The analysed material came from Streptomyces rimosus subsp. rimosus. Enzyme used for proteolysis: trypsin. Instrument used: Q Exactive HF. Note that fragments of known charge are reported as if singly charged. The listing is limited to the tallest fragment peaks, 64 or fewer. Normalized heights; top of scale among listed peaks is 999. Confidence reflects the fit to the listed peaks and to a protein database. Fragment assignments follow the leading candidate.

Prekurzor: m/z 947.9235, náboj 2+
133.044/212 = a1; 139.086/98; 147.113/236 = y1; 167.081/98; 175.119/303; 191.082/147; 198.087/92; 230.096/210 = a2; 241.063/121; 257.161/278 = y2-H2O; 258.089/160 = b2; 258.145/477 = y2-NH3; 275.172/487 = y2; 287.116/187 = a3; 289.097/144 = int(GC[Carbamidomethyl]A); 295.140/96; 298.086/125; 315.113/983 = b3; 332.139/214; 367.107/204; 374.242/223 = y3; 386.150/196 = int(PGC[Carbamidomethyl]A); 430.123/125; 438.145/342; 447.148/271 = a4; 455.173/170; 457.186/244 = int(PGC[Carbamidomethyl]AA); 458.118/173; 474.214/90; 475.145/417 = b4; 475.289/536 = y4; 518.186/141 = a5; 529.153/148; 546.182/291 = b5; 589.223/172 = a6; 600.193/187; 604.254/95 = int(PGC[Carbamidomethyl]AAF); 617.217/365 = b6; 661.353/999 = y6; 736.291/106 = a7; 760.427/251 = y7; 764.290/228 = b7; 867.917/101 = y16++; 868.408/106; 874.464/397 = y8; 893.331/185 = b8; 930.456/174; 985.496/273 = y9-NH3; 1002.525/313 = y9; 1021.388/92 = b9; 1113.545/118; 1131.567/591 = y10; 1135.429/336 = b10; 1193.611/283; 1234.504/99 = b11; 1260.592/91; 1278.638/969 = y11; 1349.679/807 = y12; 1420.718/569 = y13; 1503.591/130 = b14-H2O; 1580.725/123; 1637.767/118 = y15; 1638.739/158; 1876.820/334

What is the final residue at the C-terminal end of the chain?
It is lysine (K).

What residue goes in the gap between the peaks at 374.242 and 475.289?
Peak-to-peak difference 101.047; matches threonine (T), residue mass 101.048.

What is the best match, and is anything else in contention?
C[Carbamidomethyl]PGC[Carbamidomethyl]AAFEQNVGETVQK (99%)

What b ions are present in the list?
b2, b3, b4, b5, b6, b7, b8, b9, b10 and b11.

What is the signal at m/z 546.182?
m/z: 546.182 | Ion: b5 | Description: the first 5 residues (CPGCA), charge 1+